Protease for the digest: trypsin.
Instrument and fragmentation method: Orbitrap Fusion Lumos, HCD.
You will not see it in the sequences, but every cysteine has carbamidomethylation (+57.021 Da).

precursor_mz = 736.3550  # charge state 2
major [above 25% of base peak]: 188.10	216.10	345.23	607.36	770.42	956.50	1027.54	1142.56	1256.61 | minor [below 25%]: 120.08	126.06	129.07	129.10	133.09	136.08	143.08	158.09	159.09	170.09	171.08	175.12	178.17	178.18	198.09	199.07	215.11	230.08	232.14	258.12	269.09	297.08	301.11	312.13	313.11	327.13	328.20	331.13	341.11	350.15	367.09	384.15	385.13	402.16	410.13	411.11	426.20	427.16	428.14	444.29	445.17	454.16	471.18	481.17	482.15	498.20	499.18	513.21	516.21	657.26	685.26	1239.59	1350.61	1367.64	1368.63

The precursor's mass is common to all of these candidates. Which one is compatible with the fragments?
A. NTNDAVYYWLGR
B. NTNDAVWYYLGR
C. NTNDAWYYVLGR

Selected: C, NTNDAWYYVLGR.

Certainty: 0.99
Peak identities: imm Y (136.08); y1-17 (158.09); imm W (159.09); y1 (175.12); a2 (188.10); b2-18 (198.09); b2-17 (199.07); y2-17 (215.11); b2 (216.10); internal ND (230.08); y2 (232.14); internal AW (258.12); internal NDA (301.11); b3-18 (312.13); b3-17 (313.11); internal YY (327.13); y3-17 (328.20); internal TND (331.13); y3 (345.23); internal WY (350.15); internal TNDA (402.16); internal YYV (426.20); b4-18 (427.16); b4-17 (428.14); y4 (444.29); b4 (445.17); b5-18 (498.20); b5-17 (499.18); internal WYY (513.21); b5 (516.21); y5 (607.36); b6-17 (685.26); y6 (770.42); y7 (956.50); y8 (1027.54); y9 (1142.56); y10-17 (1239.59); y10 (1256.61)